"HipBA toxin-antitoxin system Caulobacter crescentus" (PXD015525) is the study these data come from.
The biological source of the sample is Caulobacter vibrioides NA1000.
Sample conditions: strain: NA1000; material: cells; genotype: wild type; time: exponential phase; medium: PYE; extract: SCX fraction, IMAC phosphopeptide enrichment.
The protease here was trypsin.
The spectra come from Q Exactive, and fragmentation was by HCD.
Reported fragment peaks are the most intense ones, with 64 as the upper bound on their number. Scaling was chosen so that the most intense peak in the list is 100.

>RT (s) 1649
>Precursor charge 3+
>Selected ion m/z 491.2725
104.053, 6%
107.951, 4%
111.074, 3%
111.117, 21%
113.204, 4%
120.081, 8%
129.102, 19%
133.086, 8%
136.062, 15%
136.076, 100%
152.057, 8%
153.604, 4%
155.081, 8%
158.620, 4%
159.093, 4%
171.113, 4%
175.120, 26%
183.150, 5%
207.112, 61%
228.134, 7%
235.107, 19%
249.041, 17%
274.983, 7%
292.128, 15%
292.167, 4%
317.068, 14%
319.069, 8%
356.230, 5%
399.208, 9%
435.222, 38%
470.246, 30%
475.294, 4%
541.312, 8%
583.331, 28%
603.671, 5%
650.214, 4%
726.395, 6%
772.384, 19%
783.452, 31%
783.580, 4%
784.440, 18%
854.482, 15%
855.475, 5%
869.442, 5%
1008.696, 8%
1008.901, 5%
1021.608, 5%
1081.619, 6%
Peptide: YAGVGGLASLLASHR (near certain)
Modifications: none; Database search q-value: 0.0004; From protein: CBS pair-family sensor histidine kinase/receiver domain protein (CCNA_03265, A0A0H3CCV4); Location: 114-128; Neutral mass: 1470.796 Da
Assigned peaks: immonium Y at 136.08, a2 at 207.11, y7 at 783.45, y4 at 470.25, y5 at 583.33, y1 at 175.12, b2 at 235.11, b3 at 292.13, y8 at 854.48, y3 at 399.21, y11++ at 541.31, AGV internal at 228.13, y11 at 1081.62, y5++ at 292.17, GL internal at 171.11